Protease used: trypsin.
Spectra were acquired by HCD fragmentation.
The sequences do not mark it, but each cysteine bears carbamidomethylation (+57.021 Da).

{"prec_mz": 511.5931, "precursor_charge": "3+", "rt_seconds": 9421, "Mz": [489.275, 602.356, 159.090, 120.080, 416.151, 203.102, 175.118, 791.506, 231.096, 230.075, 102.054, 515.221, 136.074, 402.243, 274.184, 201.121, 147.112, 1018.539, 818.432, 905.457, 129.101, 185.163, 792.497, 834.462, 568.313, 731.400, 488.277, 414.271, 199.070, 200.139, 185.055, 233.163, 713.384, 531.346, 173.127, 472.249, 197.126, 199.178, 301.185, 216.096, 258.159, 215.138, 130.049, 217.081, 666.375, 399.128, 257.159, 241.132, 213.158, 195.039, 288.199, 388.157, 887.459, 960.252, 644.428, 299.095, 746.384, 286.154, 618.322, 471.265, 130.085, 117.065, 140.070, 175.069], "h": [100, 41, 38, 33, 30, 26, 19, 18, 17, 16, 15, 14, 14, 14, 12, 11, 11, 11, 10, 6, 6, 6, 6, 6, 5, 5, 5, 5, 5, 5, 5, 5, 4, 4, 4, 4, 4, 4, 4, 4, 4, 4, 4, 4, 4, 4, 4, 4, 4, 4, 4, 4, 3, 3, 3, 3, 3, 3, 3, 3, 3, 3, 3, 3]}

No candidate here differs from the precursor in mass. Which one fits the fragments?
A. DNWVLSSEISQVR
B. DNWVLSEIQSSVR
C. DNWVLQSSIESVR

A, i.e. DNWVLSSEISQVR. Compare the matched b and y ions: 12 for A, 8 for B and 7 for C.

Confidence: 99%
Peak assignments:
y4+	489.275
y5+	602.356
W immonium	159.090
b3+	416.151
y1+	175.118
b2+	230.075
E immonium	102.054
b4+	515.221
y3+	402.243
y2+	274.184
LS internal	201.121
y9+	1018.539
y7+	818.432
y8+	905.457
VL-CO internal	185.163
y6+	731.400
SE-H2O internal	199.070
y6-H2O+	713.384
LS-CO internal	173.127
y4-NH3+	472.249
SQ internal	216.096
WV-CO internal	258.159
SE internal	217.081
b3-NH3+	399.128
y2-NH3+	257.159
VL internal	213.158
a3+	388.157
y8-H2O+	887.459
WV internal	286.154
y4-H2O+	471.265
SS internal	175.069